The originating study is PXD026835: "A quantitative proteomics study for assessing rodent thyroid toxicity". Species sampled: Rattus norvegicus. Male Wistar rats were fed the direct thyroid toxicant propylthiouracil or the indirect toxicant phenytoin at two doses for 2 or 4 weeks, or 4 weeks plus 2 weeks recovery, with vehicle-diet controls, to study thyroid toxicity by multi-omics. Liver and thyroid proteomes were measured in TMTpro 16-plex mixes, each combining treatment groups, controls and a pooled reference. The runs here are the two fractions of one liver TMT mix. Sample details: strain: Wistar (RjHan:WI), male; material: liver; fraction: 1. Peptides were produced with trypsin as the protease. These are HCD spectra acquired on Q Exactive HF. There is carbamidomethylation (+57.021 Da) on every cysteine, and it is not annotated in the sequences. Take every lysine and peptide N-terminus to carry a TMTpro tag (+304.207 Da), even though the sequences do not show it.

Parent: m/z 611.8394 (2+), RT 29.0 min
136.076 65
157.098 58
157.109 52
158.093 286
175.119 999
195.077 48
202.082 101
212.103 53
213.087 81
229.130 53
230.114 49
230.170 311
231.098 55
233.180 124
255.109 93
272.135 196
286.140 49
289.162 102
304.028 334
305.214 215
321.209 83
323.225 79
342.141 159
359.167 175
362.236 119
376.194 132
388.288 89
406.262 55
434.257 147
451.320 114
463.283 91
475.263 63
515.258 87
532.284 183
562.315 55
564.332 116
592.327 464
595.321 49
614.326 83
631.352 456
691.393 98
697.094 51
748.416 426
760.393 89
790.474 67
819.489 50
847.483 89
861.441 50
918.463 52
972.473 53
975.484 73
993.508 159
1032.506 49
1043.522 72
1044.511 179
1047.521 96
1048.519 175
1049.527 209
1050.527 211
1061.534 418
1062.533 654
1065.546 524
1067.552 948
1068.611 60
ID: GTEVGVSNR
Match confidence: firm, 99%
Precursor mass error: +0.4 ppm; Explained intensity: 43%; From protein: Sulfate anion transporter 1 (Slc26a1, P45380); Organism: Rattus norvegicus; Neutral mass: 1221.664 Da
Explained peaks:
  157.109 y1-H2O
  158.093 y1-NH3
  175.119 y1
  229.130 y4-H2O(2+)
  272.135 y2-NH3
  286.140 int(EVG)
  289.162 y2
  305.214 cleaved tag
  359.167 y3-NH3
  362.236 b1
  376.194 y3
  463.283 b2
  475.263 y4
  515.258 y5-NH3
  532.284 y5
  564.332 a3
  592.327 b3
  614.326 y6-NH3
  631.352 y6
  691.393 b4
  748.416 b5
  760.393 y7
  819.489 a6
  847.483 b6
  861.441 y8